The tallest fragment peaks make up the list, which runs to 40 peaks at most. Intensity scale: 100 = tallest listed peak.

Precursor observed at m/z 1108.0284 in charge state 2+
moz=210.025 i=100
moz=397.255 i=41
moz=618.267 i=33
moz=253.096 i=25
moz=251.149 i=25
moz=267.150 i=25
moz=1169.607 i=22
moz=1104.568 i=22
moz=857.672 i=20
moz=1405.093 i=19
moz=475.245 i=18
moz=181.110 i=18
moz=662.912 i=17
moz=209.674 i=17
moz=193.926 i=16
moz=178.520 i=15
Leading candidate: FFAHDEDLAC[Carbamidomethyl]VEGDLVHIK, possible
Peak identities: 267.15 (a2), 397.26 (y3), 618.27 (b5), 1169.61 (y10)

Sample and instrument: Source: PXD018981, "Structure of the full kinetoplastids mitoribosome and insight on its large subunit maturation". Species listed for the study: Leishmania tarentolae and Trypanosoma cruzi cruzi. Digestion of the proteins employed trypsin. Fragmentation by HCD; spectra measured on Q Exactive.